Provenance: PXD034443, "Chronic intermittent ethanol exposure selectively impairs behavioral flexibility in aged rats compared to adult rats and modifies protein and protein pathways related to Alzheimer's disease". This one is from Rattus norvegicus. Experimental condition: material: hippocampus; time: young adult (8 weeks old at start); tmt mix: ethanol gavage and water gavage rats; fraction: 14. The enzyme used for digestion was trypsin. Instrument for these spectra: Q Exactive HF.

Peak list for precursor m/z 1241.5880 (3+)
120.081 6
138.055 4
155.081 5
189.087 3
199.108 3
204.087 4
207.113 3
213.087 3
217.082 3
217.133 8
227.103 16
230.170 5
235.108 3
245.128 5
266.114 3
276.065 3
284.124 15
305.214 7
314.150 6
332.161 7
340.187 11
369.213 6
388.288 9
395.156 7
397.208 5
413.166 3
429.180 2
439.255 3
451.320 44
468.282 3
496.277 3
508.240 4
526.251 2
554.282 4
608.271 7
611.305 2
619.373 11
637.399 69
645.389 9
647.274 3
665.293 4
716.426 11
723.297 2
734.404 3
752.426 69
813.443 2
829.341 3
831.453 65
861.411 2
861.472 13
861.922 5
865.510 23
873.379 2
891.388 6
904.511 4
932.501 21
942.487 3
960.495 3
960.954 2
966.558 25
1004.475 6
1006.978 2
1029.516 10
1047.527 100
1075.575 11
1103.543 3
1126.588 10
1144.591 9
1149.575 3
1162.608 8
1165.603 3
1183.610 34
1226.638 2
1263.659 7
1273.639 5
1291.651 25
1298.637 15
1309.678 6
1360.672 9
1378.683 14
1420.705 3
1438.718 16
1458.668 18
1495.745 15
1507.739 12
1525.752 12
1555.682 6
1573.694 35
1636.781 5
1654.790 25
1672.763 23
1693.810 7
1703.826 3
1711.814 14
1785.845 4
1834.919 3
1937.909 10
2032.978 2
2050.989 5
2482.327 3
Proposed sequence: SEPDK[TMTpro]ADPFSFEGPEIVDC[Carbamidomethyl]DGC[Carbamidomethyl]TIDWK[TMTpro] [99%]
Theoretical neutral mass: 3721.7413 Da; Precursor error: +0.2 ppm; Share of listed intensity explained: 82%; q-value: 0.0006; Protein match: Nucleosome assembly protein 1-like 4 (Nap1l4, Q5U2Z3); Organism: Rattus norvegicus; Measured neutral mass: 3721.742 Da; Residues the ladder does not order: S1-E2, P3-A6, P8-F9, P14-E15
Identified fragments:
- b7, 1047.527
- y2, 637.399
- y3, 752.426
- internal-PDK[TMTpro]AD, 831.453
- y1, 451.320
- y10, 1573.694
- y7, 1183.610
- y5, 966.558
- b9, 1291.651
- b12, 1654.790
- y4, 865.510
- y11, 1672.763
- b6, 932.501
- y9, 1458.668
- internal-EP, 227.103
- internal-ADP, 284.124
- y8, 1298.637
- b13, 1711.814
- b10, 1378.683
- b11, 1525.752
- b11-H2O, 1507.739
- internal-PDK[TMTpro]A, 716.426
- internal-DK[TMTpro]A, 619.373
- internal-PEI, 340.187
- y6, 1126.588
- b7-H2O, 1029.516
- b15, 1937.909
- b10-H2O, 1360.672
- internal-PDK[TMTpro], 645.389
- internal-PF-CO, 217.133
- internal-PFS, 332.161
- intact tag, 305.214
- a9, 1263.659
- internal-PFSFE, 608.271
- b13-H2O, 1693.810
- imm(F), 120.081
- internal-PFS-H2O, 314.150
- y10-H2O, 1555.682
- internal-PF, 245.128
- b16, 2050.989
- b12-H2O, 1636.781
- b9-H2O, 1273.639
- internal-GP, 155.081
- internal-GPEI, 397.208
- internal-PFSFEG, 665.293
- a6, 904.511
- y12, 1785.845
- internal-PEIVD, 554.282
- internal-DK[TMTpro]AD, 734.404
- a2, 189.087
- internal-EP-CO, 199.108
- internal-EGPE, 413.166
- internal-FS, 235.108
- y7-H2O, 1165.603
- internal-FS-CO, 207.113
- internal-PEIV, 439.255
- internal-DC[Carbamidomethyl], 276.065
- internal-PD, 213.087
- b2, 217.082
- b16-H2O, 2032.978